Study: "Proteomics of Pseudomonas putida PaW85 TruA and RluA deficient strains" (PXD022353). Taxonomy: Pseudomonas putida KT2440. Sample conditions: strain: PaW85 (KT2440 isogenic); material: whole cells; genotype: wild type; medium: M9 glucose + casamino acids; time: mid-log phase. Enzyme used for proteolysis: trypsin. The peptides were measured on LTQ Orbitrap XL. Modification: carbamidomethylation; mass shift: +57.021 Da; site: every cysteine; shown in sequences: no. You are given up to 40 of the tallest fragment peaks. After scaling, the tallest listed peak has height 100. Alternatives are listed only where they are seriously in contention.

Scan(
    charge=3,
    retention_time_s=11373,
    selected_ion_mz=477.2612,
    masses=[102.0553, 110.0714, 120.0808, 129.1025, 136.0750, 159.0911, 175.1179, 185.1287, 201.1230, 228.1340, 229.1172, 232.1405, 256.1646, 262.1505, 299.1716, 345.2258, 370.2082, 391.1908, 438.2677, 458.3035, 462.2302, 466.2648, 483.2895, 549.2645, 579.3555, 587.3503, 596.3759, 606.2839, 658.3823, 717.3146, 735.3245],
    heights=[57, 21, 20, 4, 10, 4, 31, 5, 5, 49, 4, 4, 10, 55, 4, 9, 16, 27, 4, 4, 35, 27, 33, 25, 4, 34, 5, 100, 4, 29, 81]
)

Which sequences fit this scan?
LNLAALVEGSAESR
Est. probability: 99%

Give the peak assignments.
ion	m/z
y1	175.1179
y2	262.1505
y3	391.1908
y4	462.2302
y5	549.2645
y6	606.2839
y7	735.3245
b2	228.1340
b5	483.2895
b6	596.3759
y7-H2O	717.3146
b5-NH3	466.2648
internal LA	185.1287
internal VE-CO	201.1230
internal VE	229.1172
internal LAA	256.1646
internal NLA	299.1716
internal NLAA	370.2082
immonium E	102.0553

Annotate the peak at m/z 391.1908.
The signal at m/z 391.1908 is annotated y3: the last 3 residues (ESR), charge 1+.

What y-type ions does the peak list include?
y1, y2, y3, y4, y5, y6 and y7.

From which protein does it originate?
Protein ClpV1 (clpV, Q88IA4), residues 158 to 171.

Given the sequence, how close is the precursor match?
Against the calculated m/z of 477.2597, the error is +3.2 ppm.